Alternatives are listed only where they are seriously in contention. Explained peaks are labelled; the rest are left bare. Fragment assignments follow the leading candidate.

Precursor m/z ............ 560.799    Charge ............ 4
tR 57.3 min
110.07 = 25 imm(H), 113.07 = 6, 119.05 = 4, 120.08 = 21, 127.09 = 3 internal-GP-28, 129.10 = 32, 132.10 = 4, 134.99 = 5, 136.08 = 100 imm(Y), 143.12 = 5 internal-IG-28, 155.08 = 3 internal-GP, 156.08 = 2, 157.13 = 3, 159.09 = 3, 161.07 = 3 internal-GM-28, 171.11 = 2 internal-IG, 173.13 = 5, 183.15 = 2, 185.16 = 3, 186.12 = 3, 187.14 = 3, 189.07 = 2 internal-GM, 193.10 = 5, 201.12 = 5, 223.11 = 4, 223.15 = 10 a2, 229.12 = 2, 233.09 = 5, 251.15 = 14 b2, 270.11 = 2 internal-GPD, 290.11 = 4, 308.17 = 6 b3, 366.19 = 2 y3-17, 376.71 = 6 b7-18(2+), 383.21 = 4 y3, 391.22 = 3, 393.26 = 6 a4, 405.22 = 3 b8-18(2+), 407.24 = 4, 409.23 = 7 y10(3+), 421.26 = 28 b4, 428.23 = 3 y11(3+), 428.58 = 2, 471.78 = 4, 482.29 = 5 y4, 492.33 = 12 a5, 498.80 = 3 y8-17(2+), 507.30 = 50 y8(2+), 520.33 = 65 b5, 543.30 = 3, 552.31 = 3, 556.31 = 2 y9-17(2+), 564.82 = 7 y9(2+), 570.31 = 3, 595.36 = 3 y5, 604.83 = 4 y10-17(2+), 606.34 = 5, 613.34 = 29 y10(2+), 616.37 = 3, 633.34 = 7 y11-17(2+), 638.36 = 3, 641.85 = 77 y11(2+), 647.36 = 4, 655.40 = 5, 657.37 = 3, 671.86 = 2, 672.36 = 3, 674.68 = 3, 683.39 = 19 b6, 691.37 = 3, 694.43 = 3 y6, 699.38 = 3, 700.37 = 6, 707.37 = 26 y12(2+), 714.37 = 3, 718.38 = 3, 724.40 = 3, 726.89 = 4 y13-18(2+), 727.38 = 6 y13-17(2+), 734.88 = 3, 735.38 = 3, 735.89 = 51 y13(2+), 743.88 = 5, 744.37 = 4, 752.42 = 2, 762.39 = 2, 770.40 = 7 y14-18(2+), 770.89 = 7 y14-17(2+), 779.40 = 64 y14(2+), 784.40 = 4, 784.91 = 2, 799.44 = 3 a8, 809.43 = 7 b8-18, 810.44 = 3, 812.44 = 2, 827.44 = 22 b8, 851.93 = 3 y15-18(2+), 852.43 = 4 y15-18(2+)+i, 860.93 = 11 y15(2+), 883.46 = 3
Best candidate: HIGLVYSGMGPDYRVLVHRA (prob. 0.99)
Modifications: none; Elemental formula: C101H158N30O26S; Measured neutral mass: 2239.167 Da; Stretches of unproven order: H1-I2, Y13-R14, H18-A20

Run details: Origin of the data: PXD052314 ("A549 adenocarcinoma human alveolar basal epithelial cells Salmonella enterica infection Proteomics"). The study's record names Escherichia coli and Homo sapiens. Conditions of this sample: strain: A549; material: cells. No digest: the peptides were measured without adding a protease. The spectra come from Orbitrap Exploris 480, and fragmentation was by HCD.